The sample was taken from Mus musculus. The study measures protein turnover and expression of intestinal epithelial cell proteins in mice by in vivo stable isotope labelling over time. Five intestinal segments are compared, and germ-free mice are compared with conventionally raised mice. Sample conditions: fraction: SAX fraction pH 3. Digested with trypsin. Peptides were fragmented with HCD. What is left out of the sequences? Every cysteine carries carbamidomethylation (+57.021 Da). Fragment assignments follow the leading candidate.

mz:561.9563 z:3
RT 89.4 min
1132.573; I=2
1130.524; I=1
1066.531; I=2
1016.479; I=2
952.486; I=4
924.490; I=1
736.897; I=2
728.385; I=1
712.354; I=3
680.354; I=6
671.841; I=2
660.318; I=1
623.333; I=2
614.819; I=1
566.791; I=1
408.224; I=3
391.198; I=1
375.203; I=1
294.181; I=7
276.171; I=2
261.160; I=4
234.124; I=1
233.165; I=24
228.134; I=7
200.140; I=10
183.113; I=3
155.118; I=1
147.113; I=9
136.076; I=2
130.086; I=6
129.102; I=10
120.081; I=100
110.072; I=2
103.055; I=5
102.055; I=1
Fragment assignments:
y1: 147.113
y2: 294.181
y3: 408.224
y11^2: 712.354
b2: 261.160
b3: 375.203
y1-H2O: 129.102
y1-NH3: 130.086
y2-H2O: 276.171
y3-NH3: 391.198
y9-CH4SO: 1132.573
y11-CH4SO^2: 680.354
a2: 233.165
internal LN-CO: 200.140
internal LN: 228.134
immonium E: 102.055
immonium F: 120.081
Rank 1: FLNLM[Oxidation]ERLNENFK (prob. 90%)
PTMs: oxidation on M5 | Calculated monoisotopic mass: 1682.8450 Da | Error: +1.2 ppm | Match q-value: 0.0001 | From protein: Cytochrome P450 2C55 (Cyp2c55, Q9D816) | Protein's organism: Mus musculus | Measured neutral mass: 1682.847 Da | Order not shown by the fragments: F1-L2, L4-E10